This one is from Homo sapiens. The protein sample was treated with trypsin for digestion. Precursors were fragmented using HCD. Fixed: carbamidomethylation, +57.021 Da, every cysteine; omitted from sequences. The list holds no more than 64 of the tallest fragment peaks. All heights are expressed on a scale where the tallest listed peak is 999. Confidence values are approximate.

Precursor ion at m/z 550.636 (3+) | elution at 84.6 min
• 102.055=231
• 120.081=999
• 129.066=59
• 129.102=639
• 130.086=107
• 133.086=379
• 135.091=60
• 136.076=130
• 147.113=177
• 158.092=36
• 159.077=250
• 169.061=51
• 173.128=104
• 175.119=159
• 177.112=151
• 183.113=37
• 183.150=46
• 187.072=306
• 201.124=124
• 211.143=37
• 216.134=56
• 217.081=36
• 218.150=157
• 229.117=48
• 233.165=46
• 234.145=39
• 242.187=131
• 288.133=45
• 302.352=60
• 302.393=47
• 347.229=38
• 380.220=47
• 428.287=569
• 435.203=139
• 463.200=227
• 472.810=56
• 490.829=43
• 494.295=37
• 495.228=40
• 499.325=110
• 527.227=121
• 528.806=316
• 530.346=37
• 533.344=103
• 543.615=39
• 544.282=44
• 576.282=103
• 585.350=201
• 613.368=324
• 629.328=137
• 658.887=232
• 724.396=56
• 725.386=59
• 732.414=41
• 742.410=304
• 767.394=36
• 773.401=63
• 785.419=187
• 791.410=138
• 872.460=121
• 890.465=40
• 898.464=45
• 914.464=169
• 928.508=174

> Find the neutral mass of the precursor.
1648.886 Da, found by subtracting 1.00728 from the m/z and multiplying the difference by 3.

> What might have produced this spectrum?
EGFFLKSVENAPLAK
Confidence in the match: 99%

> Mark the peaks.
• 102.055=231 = a1
• 120.081=999 = Imm-F
• 129.066=59 = ?
• 129.102=639 = y1-H2O
• 130.086=107 = y1-NH3
• 133.086=379 = ?
• 135.091=60 = ?
• 136.076=130 = ?
• 147.113=177 = y1
• 158.092=36 = ?
• 159.077=250 = a2
• 169.061=51 = b2-H2O
• 173.128=104 = ?
• 175.119=159 = ?
• 177.112=151 = ?
• 183.113=37 = ?
• 183.150=46 = internal PL-CO
• 187.072=306 = b2
• 201.124=124 = y2-NH3
• 211.143=37 = internal PL
• 216.134=56 = internal KS
• 217.081=36 = ?
• 218.150=157 = y2
• 229.117=48 = internal VE
• 233.165=46 = ?
• 234.145=39 = ?
• 242.187=131 = internal LK
• 288.133=45 = ?
• 302.352=60 = ?
• 302.393=47 = ?
• 347.229=38 = ?
• 380.220=47 = ?
• 428.287=569 = y4
• 435.203=139 = ?
• 463.200=227 = b4-H2O
• 472.810=56 = ?
• 490.829=43 = ?
• 494.295=37 = ?
• 495.228=40 = ?
• 499.325=110 = y5
• 527.227=121 = ?
• 528.806=316 = y10(2+)
• 530.346=37 = ?
• 533.344=103 = ?
• 543.615=39 = ?
• 544.282=44 = ?
• 576.282=103 = ?
• 585.350=201 = y11(2+)
• 613.368=324 = y6
• 629.328=137 = ?
• 658.887=232 = y12(2+)
• 724.396=56 = y7-H2O
• 725.386=59 = y7-NH3
• 732.414=41 = y13(2+)
• 742.410=304 = y7
• 767.394=36 = ?
• 773.401=63 = ?
• 785.419=187 = ?
• 791.410=138 = b7-H2O
• 872.460=121 = ?
• 890.465=40 = ?
• 898.464=45 = ?
• 914.464=169 = ?
• 928.508=174 = y9